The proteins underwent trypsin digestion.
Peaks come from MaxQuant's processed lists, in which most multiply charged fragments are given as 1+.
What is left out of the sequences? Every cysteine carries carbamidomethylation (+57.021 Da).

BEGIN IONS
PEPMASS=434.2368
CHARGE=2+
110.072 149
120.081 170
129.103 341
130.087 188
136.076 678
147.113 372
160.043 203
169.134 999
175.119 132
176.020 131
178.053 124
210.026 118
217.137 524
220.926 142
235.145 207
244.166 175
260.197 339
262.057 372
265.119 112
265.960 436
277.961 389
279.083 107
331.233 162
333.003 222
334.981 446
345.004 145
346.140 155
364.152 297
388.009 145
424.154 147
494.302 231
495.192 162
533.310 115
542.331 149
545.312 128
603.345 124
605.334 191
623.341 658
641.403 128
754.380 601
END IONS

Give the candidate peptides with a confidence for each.
  LMEYALK: 0.99

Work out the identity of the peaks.
147.113 is y1, 260.197 is y2, 331.233 is y3, 494.302 is y4, 623.341 is y5, 754.380 is y6, 129.103 is y1-H2O, 130.087 is y1-NH3, 605.334 is y5-H2O, 217.137 is a2, 346.140 is internal-EYA-H2O, 364.152 is internal-EYA, 424.154 is internal-MEY, 495.192 is internal-MEYA, 136.076 is immonium Y

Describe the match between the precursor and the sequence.
Expected m/z 434.2359; deviation +2.2 ppm.

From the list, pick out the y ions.
y1, y2, y3, y4, y5 and y6.

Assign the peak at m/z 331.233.
m/z 331.233 corresponds to y3, i.e. the last 3 residues (ALK), charge 1+.

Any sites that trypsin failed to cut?
No missed cleavages.